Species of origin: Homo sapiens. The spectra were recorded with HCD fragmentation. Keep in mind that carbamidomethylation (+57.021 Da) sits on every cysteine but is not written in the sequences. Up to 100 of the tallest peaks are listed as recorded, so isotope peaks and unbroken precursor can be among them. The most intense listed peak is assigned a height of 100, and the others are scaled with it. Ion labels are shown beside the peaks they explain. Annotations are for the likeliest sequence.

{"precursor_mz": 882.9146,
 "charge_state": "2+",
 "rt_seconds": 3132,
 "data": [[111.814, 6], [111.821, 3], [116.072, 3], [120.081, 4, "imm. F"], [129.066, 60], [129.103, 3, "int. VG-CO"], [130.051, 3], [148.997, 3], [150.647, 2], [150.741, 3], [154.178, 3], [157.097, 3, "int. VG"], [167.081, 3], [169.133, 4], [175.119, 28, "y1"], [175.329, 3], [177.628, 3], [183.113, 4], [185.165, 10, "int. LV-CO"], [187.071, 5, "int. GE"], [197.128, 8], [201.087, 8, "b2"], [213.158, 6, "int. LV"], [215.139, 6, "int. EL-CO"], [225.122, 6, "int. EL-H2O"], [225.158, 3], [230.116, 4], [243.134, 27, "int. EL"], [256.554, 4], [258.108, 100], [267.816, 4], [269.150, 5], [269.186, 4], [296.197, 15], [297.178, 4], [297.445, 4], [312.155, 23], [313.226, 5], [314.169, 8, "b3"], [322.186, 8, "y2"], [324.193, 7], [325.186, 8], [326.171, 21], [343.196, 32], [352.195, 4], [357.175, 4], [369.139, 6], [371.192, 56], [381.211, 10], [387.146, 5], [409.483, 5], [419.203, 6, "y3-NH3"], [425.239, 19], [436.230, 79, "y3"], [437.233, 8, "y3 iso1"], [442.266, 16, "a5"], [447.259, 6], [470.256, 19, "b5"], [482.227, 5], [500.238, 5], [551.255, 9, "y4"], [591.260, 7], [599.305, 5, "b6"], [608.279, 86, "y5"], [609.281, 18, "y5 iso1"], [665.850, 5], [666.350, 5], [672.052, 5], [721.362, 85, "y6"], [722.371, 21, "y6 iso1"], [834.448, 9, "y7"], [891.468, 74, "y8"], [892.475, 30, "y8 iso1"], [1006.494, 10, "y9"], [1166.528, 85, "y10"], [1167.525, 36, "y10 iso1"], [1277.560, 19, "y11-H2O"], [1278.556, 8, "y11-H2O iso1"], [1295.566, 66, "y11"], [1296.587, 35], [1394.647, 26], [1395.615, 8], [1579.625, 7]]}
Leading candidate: AELVGECDGILGDNFR
Probability: 60%
Close rivals: AELVEGCDGILGDNFR, probability 15%; other, probability 25%
Measured neutral mass: 1763.815 Da